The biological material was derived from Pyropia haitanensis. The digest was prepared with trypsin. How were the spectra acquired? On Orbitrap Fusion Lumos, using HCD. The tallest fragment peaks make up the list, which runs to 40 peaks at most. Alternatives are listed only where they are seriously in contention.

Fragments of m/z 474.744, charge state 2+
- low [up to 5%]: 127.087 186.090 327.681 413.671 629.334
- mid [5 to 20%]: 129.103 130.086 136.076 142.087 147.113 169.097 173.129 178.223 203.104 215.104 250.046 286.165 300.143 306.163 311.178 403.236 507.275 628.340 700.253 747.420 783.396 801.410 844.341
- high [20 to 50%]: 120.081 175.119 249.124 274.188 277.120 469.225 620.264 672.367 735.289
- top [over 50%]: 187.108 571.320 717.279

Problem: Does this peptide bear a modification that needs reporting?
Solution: No, none.

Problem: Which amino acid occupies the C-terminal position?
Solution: Arginine, i.e. R.

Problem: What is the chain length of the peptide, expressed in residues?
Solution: Number of residues: 8.

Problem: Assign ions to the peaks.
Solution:
571.32,y5
249.12,a2
672.37,y6
120.08,imm F
277.12,b2
175.12,y1
274.19,y2
286.17,y5++
801.41,y7
783.40,y7-H2O
169.10,internal-PA
403.24,y3
327.68,y6-H2O++

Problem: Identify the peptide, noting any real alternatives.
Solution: FETPAEVR
Assignment confidence: near certain
Close rivals: nothing close

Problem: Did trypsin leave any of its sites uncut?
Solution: Zero.

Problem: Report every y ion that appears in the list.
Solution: y1, y2, y3, y5, y6 and y7.

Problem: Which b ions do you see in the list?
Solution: b2.